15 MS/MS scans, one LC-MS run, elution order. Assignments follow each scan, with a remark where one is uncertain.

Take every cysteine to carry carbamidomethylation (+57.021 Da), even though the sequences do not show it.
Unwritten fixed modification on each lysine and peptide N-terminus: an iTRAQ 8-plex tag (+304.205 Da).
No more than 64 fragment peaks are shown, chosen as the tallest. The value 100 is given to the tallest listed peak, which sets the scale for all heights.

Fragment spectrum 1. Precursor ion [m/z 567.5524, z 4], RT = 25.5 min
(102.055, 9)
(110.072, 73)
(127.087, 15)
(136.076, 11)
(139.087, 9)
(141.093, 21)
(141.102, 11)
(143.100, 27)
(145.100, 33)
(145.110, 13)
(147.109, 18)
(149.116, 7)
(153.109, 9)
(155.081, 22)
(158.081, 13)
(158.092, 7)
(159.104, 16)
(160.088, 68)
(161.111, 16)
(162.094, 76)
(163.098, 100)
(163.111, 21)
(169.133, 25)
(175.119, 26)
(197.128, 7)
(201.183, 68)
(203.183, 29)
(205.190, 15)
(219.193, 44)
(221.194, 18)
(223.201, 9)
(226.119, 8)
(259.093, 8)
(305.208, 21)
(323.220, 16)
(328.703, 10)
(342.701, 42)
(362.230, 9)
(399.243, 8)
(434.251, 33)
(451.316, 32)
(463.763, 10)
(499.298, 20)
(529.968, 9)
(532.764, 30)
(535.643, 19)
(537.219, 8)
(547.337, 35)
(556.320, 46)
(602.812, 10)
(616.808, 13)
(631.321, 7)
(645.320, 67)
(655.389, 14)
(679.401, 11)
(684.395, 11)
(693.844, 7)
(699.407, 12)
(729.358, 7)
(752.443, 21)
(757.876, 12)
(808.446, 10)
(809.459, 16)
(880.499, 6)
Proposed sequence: SGDRGETGPAGPAGPVGPVGAR isolated at M+1
Match confidence: 90%
Peak identities:
175.119 y(1)
499.298 y(5)
556.320 y(6)
655.389 y(7)
752.443 y(8)
809.459 y(9)
880.499 y(10)
532.764 b(8)++
616.808 b(10)++
645.320 b(11)++
693.844 b(12)++
729.358 b(13)++
757.876 b(14)++
158.092 y(1)-NH3
226.119 int GPA
102.055 Imm-E

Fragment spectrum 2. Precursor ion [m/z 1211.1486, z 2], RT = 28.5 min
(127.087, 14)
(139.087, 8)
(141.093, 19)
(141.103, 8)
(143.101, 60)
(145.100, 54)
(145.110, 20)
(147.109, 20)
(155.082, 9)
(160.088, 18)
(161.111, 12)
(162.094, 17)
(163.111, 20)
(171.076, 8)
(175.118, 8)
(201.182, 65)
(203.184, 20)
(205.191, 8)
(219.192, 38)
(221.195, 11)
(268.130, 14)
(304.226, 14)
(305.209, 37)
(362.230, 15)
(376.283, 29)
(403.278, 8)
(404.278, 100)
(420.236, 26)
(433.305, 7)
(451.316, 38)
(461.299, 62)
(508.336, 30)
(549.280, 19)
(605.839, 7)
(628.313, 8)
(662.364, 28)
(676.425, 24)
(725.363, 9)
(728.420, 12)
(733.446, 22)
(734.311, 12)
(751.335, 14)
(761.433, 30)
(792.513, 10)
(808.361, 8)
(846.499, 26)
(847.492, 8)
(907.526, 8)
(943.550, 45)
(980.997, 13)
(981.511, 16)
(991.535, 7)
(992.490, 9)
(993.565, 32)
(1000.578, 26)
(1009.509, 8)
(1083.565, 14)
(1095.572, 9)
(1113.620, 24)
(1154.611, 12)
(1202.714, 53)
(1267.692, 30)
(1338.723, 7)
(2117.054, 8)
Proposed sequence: VGPP[+15.9949]GPSGNAGPP[+15.9949]GPP[+15.9949]GPAGK
Match confidence: 70%
Peak identities:
451.316 y(1)
508.336 y(2)
676.425 y(4)
733.446 y(5)
846.499 y(6)
943.550 y(7)
1113.620 y(9)
605.839 y(10)++
1267.692 y(11)
1338.723 y(12)
980.997 y(19)++
1009.509 y(20)++
404.278 b(1)
461.299 b(2)
728.420 b(5)
1083.565 b(9)
1154.611 b(10)
376.283 a(1)
433.305 a(2)
268.130 int GPP[+15.9949]
305.209 whole tag

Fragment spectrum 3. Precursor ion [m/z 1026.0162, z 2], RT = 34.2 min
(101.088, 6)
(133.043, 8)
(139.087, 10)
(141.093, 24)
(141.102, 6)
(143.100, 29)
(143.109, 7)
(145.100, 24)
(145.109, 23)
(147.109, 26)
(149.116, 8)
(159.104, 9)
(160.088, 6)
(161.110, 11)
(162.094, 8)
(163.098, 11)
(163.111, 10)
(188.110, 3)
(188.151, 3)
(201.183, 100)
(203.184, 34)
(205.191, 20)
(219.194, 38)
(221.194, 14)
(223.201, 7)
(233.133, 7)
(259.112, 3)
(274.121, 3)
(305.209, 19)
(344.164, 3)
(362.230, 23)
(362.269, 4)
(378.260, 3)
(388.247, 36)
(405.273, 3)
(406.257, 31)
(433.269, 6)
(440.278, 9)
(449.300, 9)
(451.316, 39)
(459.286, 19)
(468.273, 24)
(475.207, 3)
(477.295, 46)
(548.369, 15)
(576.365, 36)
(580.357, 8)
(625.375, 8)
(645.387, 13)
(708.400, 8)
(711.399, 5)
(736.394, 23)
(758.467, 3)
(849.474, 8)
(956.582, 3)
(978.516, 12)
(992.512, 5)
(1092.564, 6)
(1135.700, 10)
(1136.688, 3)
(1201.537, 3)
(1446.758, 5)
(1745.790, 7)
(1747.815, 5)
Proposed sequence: TAVCIENSCMEK isolated at M+1
Match confidence: 99%
Peak identities:
451.316 y(1)
580.357 y(2)
711.399 y(3)
1201.537 y(7)
406.257 b(1)
477.295 b(2)
576.365 b(3)
736.394 b(4)
849.474 b(5)
978.516 b(6)
1092.564 b(7)
459.286 b(2)-H2O
378.260 a(1)
449.300 a(2)
548.369 a(3)
708.400 a(4)
133.043 Imm-C(cam)
305.209 whole tag

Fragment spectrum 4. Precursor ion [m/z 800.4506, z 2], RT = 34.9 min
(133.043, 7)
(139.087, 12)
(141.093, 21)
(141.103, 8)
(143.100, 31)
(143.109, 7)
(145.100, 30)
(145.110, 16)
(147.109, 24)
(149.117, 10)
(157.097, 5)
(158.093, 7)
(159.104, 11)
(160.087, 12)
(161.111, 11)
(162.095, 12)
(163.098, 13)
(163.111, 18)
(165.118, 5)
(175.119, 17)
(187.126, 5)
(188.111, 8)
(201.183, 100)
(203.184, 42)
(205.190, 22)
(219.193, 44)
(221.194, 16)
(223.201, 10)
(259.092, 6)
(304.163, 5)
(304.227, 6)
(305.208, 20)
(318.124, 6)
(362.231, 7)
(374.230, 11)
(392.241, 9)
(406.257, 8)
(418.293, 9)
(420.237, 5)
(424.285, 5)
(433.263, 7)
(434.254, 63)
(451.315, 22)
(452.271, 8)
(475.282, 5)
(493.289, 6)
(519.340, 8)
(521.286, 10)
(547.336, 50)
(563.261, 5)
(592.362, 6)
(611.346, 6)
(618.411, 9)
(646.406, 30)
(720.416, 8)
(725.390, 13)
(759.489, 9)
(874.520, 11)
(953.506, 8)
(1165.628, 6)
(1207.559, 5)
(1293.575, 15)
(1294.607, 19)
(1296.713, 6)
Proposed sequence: ELVLDNCK isolated at M+1
Match confidence: 99%
Peak identities:
451.315 y(1)
611.346 y(2)
725.390 y(3)
953.506 y(5)
434.254 b(1)
547.336 b(2)
646.406 b(3)
759.489 b(4)
874.520 b(5)
406.257 a(1)
519.340 a(2)
618.411 a(3)
133.043 Imm-C(cam)

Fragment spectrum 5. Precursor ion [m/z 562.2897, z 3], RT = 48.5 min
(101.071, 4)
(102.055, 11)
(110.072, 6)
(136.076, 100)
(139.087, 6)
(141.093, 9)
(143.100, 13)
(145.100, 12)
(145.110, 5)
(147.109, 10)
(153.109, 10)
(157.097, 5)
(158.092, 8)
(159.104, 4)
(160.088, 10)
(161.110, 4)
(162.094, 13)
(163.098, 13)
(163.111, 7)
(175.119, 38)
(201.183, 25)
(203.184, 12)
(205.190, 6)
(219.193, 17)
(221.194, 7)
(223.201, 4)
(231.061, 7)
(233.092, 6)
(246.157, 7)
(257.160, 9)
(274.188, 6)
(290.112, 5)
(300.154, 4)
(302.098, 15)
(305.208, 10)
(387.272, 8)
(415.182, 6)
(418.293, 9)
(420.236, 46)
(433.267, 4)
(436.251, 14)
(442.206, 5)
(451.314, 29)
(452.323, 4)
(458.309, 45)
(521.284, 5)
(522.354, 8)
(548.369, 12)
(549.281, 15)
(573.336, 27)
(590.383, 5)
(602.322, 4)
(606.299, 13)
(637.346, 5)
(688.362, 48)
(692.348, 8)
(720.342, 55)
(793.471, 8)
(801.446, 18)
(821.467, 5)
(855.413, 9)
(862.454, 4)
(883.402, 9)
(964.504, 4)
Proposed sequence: DEGNYLDDALVR isolated at M+1
Match confidence: 99%
Peak identities:
175.119 y(1)
274.188 y(2)
387.272 y(3)
458.309 y(4)
573.336 y(5)
688.362 y(6)
801.446 y(7)
964.504 y(8)
420.236 b(1)
549.281 b(2)
606.299 b(3)
720.342 b(4)
883.402 b(5)
158.092 y(1)-NH3
257.160 y(2)-NH3
521.284 a(2)
692.348 a(4)
855.413 a(5)
231.061 int DD
300.154 int DAL
302.098 int DDA
415.182 int LDDA
102.055 Imm-E
136.076 Imm-Y

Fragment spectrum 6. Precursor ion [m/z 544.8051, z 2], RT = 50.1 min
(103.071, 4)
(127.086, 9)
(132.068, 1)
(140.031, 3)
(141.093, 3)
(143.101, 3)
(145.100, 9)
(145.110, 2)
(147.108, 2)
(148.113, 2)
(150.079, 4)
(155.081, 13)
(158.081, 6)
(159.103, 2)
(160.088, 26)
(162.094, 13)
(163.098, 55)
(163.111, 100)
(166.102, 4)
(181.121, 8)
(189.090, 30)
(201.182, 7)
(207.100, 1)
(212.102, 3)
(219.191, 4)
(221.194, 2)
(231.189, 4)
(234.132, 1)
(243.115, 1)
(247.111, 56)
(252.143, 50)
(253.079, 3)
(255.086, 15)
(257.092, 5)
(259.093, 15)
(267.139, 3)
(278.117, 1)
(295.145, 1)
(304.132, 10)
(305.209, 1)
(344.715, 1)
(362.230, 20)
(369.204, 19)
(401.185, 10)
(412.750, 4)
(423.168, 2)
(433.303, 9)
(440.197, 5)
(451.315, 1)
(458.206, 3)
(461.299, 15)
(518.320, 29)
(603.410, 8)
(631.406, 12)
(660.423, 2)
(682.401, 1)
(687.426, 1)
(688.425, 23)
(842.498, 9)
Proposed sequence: GVGLGPGPM
Match confidence: 99%
Error: -4.2 ppm
Peak identities:
247.111 y(2)
304.132 y(3)
401.185 y(4)
458.206 y(5)
362.230 b(1)
461.299 b(2)
518.320 b(3)
631.406 b(4)
688.425 b(5)
842.498 b(7)
433.303 a(2)
603.410 a(4)
212.102 int GPG
305.209 whole tag

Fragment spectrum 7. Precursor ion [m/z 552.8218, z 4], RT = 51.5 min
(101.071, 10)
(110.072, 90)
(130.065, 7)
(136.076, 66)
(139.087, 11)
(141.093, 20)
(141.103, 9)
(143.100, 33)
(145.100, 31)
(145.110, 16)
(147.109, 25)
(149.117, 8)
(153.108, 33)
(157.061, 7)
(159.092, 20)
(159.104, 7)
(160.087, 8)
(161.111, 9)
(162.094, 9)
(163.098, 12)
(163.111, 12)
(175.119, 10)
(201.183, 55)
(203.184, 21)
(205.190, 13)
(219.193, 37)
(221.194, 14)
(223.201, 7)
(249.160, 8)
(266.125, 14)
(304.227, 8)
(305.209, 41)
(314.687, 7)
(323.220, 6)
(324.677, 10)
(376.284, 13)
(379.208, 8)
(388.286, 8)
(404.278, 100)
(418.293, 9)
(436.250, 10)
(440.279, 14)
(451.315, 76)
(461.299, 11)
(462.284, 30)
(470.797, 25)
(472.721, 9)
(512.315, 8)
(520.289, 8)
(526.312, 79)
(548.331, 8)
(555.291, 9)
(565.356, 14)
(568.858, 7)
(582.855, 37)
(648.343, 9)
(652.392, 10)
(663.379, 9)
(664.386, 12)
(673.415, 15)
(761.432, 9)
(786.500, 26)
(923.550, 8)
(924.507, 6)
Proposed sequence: VPTAIHQLYLDSNK isolated at M+1
Match confidence: 99%
Peak identities:
451.315 y(1)
565.356 y(2)
652.392 y(3)
404.278 b(1)
673.415 b(4)
786.500 b(5)
462.284 b(6)++
526.312 b(7)++
582.855 b(8)++
664.386 b(9)++
548.331 y(2)-NH3
376.284 a(1)
266.125 int HQ
379.208 int IHQ
520.289 int PTAIH
648.343 int PTAIHQ
101.071 Imm-Q
110.072 Imm-H
136.076 Imm-Y
305.209 whole tag

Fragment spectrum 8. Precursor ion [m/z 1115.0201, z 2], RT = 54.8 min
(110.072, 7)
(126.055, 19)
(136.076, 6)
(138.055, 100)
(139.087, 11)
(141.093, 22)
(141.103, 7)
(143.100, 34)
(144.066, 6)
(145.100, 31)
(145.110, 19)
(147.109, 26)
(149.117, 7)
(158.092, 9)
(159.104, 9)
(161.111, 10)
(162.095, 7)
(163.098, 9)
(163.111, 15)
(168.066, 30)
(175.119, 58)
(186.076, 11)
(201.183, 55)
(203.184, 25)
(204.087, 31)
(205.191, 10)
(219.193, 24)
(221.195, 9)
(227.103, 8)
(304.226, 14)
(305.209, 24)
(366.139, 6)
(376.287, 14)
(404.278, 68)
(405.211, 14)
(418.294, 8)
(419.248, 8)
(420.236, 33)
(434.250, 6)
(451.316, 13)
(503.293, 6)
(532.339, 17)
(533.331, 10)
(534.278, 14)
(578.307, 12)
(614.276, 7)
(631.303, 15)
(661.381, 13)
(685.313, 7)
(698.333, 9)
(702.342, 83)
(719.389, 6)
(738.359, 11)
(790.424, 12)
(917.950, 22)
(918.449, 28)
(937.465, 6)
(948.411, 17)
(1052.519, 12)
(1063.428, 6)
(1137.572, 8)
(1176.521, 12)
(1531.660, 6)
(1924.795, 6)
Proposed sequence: VQEEFDIDMDAPETER isolated at M+1
Match confidence: 99%
Peak identities:
175.119 y(1)
405.211 y(3)
631.303 y(5)
702.342 y(6)
948.411 y(8)
1063.428 y(9)
1176.521 y(10)
404.278 b(1)
532.339 b(2)
661.381 b(3)
790.424 b(4)
1052.519 b(6)
158.092 y(1)-NH3
614.276 y(5)-NH3
685.313 y(6)-NH3
376.287 a(1)

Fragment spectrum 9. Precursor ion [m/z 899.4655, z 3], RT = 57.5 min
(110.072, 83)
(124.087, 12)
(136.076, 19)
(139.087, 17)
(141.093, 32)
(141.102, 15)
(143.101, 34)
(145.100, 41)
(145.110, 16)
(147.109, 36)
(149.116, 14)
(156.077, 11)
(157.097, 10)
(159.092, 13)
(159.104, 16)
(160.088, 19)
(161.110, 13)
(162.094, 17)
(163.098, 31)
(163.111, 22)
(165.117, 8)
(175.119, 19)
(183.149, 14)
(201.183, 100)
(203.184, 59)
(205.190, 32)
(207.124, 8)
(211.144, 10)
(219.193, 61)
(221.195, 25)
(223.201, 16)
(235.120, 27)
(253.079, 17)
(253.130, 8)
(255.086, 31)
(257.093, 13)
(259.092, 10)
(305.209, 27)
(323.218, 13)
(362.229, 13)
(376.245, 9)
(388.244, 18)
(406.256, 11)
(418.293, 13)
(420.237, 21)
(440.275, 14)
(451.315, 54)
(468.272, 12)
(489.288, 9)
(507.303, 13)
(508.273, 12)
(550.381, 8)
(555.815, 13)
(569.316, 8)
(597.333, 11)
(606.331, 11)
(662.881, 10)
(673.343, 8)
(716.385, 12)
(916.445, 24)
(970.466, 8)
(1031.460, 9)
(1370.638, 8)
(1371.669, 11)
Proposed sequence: DKEETLPLEDGWWGPGTR isolated at M+2
Match confidence: 80%
Peak identities:
175.119 y(1)
673.343 y(6)
916.445 y(8)
1031.460 y(9)
1370.638 y(12)
420.237 b(1)
555.815 b(4)++
606.331 b(5)++
662.881 b(6)++
597.333 b(5)-H2O++
159.092 Imm-W
305.209 whole tag

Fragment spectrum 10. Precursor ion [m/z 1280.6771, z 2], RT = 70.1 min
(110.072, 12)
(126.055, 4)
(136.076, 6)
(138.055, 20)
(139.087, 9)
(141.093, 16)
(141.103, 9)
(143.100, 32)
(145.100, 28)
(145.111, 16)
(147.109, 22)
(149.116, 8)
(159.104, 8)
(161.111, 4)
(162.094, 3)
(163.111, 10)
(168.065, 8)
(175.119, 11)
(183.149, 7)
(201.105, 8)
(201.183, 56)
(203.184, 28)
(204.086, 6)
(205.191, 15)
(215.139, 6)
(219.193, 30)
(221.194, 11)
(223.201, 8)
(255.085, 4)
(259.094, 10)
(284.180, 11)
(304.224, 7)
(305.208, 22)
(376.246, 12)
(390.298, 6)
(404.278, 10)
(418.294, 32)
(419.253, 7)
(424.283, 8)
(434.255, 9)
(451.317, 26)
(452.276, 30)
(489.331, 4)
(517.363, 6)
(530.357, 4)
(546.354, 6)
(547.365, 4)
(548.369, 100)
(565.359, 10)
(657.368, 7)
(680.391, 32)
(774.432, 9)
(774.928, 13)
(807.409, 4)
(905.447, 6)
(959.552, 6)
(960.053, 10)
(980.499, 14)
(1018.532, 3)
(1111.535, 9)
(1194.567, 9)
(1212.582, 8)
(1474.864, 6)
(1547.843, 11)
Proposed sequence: FLDGNEMTLADCNLLPK isolated at M+1
Match confidence: 98%
Peak identities:
451.317 y(1)
548.369 y(2)
452.276 b(1)
565.359 b(2)
680.391 b(3)
980.499 b(6)
1111.535 b(7)
1212.582 b(8)
530.357 y(2)-H2O
1194.567 b(8)-H2O
424.283 a(1)

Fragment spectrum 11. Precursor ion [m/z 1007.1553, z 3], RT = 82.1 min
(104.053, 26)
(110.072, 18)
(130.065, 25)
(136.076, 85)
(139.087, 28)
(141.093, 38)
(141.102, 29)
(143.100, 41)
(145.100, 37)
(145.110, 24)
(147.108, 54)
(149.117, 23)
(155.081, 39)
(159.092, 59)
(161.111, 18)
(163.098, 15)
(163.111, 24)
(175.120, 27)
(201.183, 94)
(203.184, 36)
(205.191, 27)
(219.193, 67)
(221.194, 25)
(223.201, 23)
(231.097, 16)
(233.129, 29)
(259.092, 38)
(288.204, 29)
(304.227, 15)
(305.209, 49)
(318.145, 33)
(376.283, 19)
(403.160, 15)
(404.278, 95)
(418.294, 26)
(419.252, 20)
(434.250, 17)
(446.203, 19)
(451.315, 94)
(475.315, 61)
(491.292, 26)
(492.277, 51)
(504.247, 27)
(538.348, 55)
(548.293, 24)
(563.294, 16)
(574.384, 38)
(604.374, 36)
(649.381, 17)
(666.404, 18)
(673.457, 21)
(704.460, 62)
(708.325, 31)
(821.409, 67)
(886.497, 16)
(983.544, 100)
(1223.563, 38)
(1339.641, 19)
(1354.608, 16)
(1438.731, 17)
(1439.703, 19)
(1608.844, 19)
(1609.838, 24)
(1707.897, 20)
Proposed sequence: NECLWTDMLSNFGYPGYQSK isolated at M+1
Match confidence: 90%
Alternative assignments: NECLWTDMLSN[+0.9840]FGYPGYQSK (10%)
The 1 Da shift has two readings: isotope or deamidation.
Peak identities, taking the likeliest candidate:
451.315 y(1)
538.348 y(2)
666.404 y(3)
886.497 y(5)
983.544 y(6)
492.277 y(6)++
419.252 b(1)
548.293 b(2)
708.325 b(3)
821.409 b(4)
1223.563 b(7)
1354.608 b(8)
649.381 y(3)-NH3
318.145 int GYP
403.160 int ECL
446.203 int MLSN
104.053 Imm-M
136.076 Imm-Y
159.092 Imm-W
305.209 whole tag

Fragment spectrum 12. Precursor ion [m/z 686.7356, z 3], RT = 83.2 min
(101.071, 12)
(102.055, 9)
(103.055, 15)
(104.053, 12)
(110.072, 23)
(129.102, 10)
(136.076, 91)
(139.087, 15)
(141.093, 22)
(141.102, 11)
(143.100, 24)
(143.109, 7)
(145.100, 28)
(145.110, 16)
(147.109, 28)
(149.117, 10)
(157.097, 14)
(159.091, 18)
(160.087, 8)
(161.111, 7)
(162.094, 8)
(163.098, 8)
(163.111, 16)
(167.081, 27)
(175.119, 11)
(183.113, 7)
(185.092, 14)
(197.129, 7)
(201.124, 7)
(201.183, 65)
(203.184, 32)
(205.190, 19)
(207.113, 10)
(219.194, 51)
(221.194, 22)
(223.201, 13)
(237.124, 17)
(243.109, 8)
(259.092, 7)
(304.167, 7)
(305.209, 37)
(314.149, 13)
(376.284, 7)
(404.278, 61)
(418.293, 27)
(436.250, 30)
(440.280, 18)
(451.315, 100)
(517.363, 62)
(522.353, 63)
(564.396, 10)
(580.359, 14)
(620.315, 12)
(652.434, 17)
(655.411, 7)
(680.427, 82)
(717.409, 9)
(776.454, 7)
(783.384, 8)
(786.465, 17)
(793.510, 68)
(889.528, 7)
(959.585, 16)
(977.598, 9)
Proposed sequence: VLYLPSFFTYAK isolated at M+1
Match confidence: 99%
Peak identities:
451.315 y(1)
522.353 y(2)
786.465 y(4)
404.278 b(1)
517.363 b(2)
680.427 b(3)
793.510 b(4)
977.598 b(6)
959.585 b(6)-H2O
376.284 a(1)
652.434 a(3)
157.097 int PS-CO
167.081 int PS-H2O
185.092 int PS
136.076 Imm-Y

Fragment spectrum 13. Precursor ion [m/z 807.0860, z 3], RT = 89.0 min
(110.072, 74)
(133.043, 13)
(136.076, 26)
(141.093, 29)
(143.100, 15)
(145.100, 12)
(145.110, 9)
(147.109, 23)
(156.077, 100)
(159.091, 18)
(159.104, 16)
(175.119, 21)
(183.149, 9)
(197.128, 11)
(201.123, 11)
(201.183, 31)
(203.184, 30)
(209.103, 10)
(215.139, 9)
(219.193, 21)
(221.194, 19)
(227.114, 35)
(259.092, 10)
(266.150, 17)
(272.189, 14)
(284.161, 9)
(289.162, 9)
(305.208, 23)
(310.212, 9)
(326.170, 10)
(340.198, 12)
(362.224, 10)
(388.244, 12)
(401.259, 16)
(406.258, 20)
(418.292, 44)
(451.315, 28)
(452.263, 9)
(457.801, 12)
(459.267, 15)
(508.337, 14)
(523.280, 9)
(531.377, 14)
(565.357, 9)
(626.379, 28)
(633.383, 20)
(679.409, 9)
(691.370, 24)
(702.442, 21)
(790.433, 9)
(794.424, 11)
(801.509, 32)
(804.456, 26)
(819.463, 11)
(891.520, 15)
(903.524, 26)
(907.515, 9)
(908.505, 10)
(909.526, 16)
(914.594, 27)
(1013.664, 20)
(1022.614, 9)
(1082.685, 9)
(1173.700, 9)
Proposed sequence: TPMGIVLDALEQQ[+0.9840]EEGINR isolated at M+1
Match confidence: 35%
Alternative assignments: TPMGIVLDALEQ[+0.9840]QEEGINR isolated at M+1 (35%); TPMGIVLDALEQQEEGINR isolated at M+2 (10%)
The 1 Da shift has two readings: isotope or deamidation.
Peak identities, taking the likeliest candidate:
175.119 y(1)
289.162 y(2)
459.267 y(4)
406.258 b(1)
691.370 b(4)
804.456 b(5)
903.524 b(6)

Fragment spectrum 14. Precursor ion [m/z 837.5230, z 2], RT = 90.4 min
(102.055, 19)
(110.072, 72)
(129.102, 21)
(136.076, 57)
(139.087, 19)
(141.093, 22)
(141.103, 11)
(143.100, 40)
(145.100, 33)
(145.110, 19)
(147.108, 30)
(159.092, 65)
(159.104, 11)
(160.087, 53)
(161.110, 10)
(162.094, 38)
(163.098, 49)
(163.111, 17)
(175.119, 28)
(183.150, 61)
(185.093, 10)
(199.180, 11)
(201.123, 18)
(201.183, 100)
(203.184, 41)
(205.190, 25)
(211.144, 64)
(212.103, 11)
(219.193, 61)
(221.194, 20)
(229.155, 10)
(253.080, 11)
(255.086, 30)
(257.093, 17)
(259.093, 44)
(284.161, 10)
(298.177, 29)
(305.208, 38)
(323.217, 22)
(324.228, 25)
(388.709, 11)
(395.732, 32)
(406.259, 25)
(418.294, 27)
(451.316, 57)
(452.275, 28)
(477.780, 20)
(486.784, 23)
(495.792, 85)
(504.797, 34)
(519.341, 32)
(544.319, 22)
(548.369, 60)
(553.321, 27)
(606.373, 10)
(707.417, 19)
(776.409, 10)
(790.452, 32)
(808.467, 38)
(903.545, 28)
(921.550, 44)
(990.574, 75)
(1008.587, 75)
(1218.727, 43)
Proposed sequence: TISTTISPLLLIP isolated at M+1
Match confidence: 99%
Peak identities:
229.155 y(2)
406.259 b(1)
519.341 b(2)
606.373 b(3)
707.417 b(4)
808.467 b(5)
921.550 b(6)
1008.587 b(7)
1218.727 b(9)
211.144 y(2)-H2O
324.228 y(3)-H2O
790.452 b(5)-H2O
903.545 b(6)-H2O
990.574 b(7)-H2O
298.177 int ISP

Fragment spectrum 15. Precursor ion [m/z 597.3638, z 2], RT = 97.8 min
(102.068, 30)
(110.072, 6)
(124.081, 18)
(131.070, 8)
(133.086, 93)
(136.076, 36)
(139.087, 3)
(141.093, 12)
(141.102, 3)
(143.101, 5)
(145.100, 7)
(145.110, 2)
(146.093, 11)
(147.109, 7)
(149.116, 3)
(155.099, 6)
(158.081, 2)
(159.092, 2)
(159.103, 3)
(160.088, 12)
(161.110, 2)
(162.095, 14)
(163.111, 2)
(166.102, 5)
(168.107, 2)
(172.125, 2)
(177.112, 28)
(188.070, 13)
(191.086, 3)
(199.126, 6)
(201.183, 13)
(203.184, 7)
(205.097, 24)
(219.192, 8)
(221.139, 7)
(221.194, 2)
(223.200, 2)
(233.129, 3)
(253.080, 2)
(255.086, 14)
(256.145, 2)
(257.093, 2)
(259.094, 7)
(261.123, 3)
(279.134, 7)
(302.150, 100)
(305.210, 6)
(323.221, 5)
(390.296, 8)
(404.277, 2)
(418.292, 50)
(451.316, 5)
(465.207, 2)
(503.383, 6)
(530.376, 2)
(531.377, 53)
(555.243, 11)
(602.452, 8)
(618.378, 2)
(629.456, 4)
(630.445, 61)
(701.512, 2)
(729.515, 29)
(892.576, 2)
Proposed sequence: LLVVYPW
Match confidence: 95%
Error: -2.7 ppm
Peak identities:
205.097 y(1)
302.150 y(2)
465.207 y(3)
418.292 b(1)
531.377 b(2)
630.445 b(3)
729.515 b(4)
892.576 b(5)
390.296 a(1)
503.383 a(2)
602.452 a(3)
233.129 int YP-CO
261.123 int YP
136.076 Imm-Y
159.092 Imm-W
305.210 whole tag

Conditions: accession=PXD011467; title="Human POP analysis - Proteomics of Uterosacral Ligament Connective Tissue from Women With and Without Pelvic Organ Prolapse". The sample comes from Homo sapiens. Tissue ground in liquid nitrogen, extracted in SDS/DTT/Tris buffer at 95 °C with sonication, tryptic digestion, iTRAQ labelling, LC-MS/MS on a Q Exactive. The sample: material: uterosacral ligament connective tissue. Protease used: trypsin. Instrument of acquisition: Q Exactive.